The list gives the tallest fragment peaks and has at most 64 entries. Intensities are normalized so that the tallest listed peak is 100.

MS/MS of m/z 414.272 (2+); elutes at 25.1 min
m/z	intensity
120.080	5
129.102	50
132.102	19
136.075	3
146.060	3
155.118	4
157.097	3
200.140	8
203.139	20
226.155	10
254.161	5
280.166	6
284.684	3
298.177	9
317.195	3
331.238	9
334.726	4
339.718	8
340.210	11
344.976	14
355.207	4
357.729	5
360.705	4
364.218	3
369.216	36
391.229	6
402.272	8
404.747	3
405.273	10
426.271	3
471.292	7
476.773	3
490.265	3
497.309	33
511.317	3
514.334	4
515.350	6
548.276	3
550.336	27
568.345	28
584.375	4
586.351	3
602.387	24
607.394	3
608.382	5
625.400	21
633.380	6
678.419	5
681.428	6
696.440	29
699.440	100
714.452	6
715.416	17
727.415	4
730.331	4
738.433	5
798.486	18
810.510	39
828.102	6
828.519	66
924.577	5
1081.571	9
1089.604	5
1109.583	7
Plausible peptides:
1. KPSLAKAL	0.99
Modified residues: none; Molecular formula: C38H70N10O10; Calculated monoisotopic mass: 826.5276 Da; Matched intensity: 47%; Cleavages seen: 7 of 7; Precursor neutral mass: 826.529 Da; Residues the ladder does not order: none
Assignments: 132.102 y1, 203.139 y2, 331.238 y3, 402.272 y4, 515.350 y5, 602.387 y6, 699.440 y7, 226.155 b2, 426.271 b4, 497.309 b5, 625.400 b6, 696.440 b7, 584.375 y6-H2O, 681.428 y7-H2O, 607.394 b6-H2O, 608.382 b6-NH3, 339.718 b7-H2O^2, 340.210 b7-NH3^2, 200.140 internal AK, 280.166 internal PSL-H2O, 298.177 internal PSL, 568.345 internal PSLAKA

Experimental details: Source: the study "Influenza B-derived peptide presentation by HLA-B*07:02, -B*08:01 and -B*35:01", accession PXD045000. Species sampled: Homo sapiens. Sample conditions: strain: C1R.B*07:02; material: B-lymphoblastoid cells; genotype: transfected with HLA-B*07:02; treatment: uninfected; extract: HLA class I peptides immunopurified with W6/32 antibody; fraction: pool 3. These are peptides measured without any protease digest. These spectra were measured on Q Exactive.